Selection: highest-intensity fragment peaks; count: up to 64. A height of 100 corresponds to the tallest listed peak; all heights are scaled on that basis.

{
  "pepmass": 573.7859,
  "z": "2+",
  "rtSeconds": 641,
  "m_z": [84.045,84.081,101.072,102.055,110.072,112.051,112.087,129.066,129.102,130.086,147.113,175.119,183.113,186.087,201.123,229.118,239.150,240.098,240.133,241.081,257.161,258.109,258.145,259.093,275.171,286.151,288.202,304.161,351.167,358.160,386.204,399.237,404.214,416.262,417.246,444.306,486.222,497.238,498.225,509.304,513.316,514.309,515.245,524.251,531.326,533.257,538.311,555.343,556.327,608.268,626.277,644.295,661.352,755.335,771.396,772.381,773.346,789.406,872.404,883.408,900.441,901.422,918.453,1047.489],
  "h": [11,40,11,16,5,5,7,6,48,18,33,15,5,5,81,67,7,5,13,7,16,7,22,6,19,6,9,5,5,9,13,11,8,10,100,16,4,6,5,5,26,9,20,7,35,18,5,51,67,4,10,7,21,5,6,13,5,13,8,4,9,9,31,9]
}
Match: VEEQKEEQK
Reliability: firm, 99%
Next best: -
Formula: C47H79N13O20; Calculated monoisotopic mass: 1145.5564 Da; Precursor error: +0.7 ppm; Bond coverage: 8 of 8; Measured neutral mass: 1145.557 Da; Stretches of unproven order: none
Ions assigned: 147.11 [y1+], 275.17 [y2+], 404.21 [y3+], 533.26 [y4+], 661.35 [y5+], 789.41 [y6+], 918.45 [y7+], 1047.49 [y8+], 524.25 [y8++], 229.12 [b2+], 358.16 [b3+], 486.22 [b4+], 872.40 [b7+], 129.10 [y1-H2O+], 130.09 [y1-NH3+], 257.16 [y2-H2O+], 258.15 [y2-NH3+], 386.20 [y3-H2O+], 515.25 [y4-H2O+], 771.40 [y6-H2O+], 772.38 [y6-NH3+], 900.44 [y7-H2O+], 901.42 [y7-NH3+], 201.12 [a2+], 240.10 [internal EQ-H2O], 241.08 [internal EE-H2O], 258.11 [internal EQ], 259.09 [internal EE], 84.05 [E-H2O immonium], 84.08 [K-NH3 immonium], 101.07 [Q immonium], 102.06 [E immonium]

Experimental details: The sample was obtained from Homo sapiens. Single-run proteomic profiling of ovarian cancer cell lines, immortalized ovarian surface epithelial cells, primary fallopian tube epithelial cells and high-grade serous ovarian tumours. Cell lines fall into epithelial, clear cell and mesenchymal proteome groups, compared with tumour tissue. Experimental condition: material: cell line; strain: HEYA8. Proteolysis: trypsin. Fragmented by HCD.